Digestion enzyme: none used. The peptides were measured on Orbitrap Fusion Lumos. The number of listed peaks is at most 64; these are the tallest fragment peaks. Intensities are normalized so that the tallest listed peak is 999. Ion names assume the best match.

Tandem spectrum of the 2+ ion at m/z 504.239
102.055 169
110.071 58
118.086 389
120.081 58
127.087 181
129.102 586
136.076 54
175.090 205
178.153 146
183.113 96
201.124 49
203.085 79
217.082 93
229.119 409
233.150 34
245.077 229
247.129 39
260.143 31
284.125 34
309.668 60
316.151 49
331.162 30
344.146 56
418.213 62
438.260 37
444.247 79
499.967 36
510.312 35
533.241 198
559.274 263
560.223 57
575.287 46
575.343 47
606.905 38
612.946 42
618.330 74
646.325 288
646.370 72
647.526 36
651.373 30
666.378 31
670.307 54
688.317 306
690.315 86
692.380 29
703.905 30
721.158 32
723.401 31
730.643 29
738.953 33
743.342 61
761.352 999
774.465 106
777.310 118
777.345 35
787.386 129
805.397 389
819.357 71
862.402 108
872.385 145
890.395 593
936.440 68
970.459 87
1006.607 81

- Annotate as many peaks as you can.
  y1 (118.086) | y2 (247.129) | y7 (805.397) | y8 (936.440) | b2 (203.085) | b4 (418.213) | b5 (533.241) | b6 (646.325) | b7 (761.352) | b8 (890.395) | y2-H2O (229.119) | y3-H2O (344.146) | y7-H2O (787.386) | b7-H2O (743.342) | b8-H2O (872.385) | a2 (175.090) | a6 (618.330) | a8 (862.402) | int. DE-CO (217.082) | int. DE (245.077) | int. MK (260.143) | int. SDI (316.151) | int. KSD (331.162) | int. KSDI (444.247) | imm E (102.055)

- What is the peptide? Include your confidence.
  * AMKSDIDEV | confident

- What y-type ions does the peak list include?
  y1, y2, y7 and y8.

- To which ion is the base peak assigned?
  m/z 761.352 is due to b7, that is, the first 7 residues (AMKSDID), charge 1+.